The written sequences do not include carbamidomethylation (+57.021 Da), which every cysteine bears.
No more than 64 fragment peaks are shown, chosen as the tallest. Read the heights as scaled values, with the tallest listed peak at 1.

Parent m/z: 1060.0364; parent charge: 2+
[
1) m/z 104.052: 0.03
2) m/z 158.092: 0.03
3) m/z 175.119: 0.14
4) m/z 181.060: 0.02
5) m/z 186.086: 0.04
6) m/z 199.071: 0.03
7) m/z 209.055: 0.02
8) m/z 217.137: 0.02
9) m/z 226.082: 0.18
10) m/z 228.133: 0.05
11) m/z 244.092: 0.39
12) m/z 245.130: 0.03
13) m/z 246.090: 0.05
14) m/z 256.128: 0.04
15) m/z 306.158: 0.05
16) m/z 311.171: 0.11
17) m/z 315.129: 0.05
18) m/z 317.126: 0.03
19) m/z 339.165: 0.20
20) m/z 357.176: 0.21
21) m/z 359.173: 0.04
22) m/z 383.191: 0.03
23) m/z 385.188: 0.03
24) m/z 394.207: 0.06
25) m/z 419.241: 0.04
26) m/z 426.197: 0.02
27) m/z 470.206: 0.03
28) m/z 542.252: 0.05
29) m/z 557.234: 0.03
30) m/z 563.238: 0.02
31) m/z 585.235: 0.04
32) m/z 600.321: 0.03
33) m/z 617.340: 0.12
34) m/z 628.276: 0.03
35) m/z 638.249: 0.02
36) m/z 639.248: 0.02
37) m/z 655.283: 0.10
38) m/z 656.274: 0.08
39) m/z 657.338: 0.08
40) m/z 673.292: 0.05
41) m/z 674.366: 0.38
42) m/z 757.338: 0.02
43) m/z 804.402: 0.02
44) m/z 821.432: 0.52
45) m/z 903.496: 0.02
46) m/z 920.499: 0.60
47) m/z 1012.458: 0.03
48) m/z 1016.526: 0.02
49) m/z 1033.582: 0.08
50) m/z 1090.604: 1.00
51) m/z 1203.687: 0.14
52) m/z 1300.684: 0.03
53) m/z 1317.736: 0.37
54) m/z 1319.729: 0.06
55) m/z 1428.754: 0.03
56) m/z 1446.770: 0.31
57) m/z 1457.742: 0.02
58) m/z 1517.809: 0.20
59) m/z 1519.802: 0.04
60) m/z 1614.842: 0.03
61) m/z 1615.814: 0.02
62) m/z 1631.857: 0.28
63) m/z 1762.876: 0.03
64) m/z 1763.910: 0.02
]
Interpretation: ENLMNAENLGIVFGPTLMR (confident, 99%)
PTMs: none
Molecular formula: C92H151N25O28S2
Theoretical neutral mass: 2118.0602 Da
Mass error: -0.9 ppm
Matched intensity: 88%
Bond coverage: 16 of 18
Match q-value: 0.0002
Residues whose order the peaks leave open: E1-N2, P15-T16
Assignments: y10 at 1090.604 | y8 at 920.499 | y7 at 821.432 | b2 at 244.092 | y6 at 674.366 | y12 at 1317.736 | y13 at 1446.770 | y15 at 1631.857 | b3 at 357.176 | b3-H2O at 339.165 | y14 at 1517.809 | b2-H2O at 226.082 | y1 at 175.119 | y11 at 1203.687 | y5 at 617.340 | b6-H2O at 655.283 | y6-NH3 at 657.338 | b6-NH3 at 656.274 | y9 at 1033.582 | internal NL at 228.133 | internal MN at 246.090 | y2 at 306.158 | b6 at 673.292 | internal NAE at 315.129 | internal NLM at 359.173 | internal GPT at 256.128 | y3 at 419.241 | internal NA at 186.086 | b5-NH3 at 585.235 | y16 at 1762.876 | b4-H2O at 470.206 | y5-NH3 at 600.321 | internal MNA at 317.126 | y1-NH3 at 158.092 | imm M at 104.052 | y13-H2O at 1428.754 | internal LM at 245.130 | y7-NH3 at 804.402 | internal LM-CO at 217.137

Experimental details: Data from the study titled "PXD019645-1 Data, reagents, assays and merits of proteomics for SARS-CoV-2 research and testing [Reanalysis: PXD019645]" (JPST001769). Enzymatic digestion was performed using trypsin. Instrument used: Orbitrap Fusion Lumos.